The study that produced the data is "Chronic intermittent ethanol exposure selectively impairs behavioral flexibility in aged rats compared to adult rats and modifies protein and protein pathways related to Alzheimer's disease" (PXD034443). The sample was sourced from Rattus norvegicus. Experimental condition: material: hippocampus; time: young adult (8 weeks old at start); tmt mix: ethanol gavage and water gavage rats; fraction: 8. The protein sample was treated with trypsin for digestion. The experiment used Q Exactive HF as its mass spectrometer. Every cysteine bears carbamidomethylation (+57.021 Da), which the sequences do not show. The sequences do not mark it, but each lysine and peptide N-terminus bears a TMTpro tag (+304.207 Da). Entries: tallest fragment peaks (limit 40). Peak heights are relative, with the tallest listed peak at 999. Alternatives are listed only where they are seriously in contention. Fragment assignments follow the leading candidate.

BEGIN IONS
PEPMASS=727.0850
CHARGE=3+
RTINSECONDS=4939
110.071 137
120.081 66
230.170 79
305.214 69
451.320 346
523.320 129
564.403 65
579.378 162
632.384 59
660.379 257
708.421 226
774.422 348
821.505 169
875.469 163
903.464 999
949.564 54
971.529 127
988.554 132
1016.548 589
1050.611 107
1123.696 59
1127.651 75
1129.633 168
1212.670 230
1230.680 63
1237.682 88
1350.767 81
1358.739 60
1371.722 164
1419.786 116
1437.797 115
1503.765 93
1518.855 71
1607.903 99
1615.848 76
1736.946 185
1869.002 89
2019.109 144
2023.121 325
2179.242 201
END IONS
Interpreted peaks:
  110.071 H immonium
  120.081 F immonium
  305.214 cleaved tag
  451.320 y1
  523.320 b2
  579.378 y2
  632.384 a3
  660.379 b3
  708.421 y3
  774.422 b4
  821.505 y4
  875.469 a5
  903.464 b5
  949.564 y5
  988.554 a6
  1016.548 b6
  1050.611 y6
  1129.633 b7
  1212.670 b8-H2O
  1230.680 b8
  1358.739 b9
  2179.242 precursor
Possible peptides: {"AFHNELLTQLEQK": "confident"}
Elemental formula: C86[13C]14H161N21[15N]4O28 | Monoisotopic mass: 2178.2294 Da | Error: +1.7 ppm | Intensity explained: 70% | Cleavages seen: 11 of 12 | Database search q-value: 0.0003 | Protein: BAR/IMD domain-containing adapter protein 2 (Baiap2, Q6GMN2) | Protein positions: 96-108 | Observed mass: 2178.233 Da | Order taken from the database: A1-F2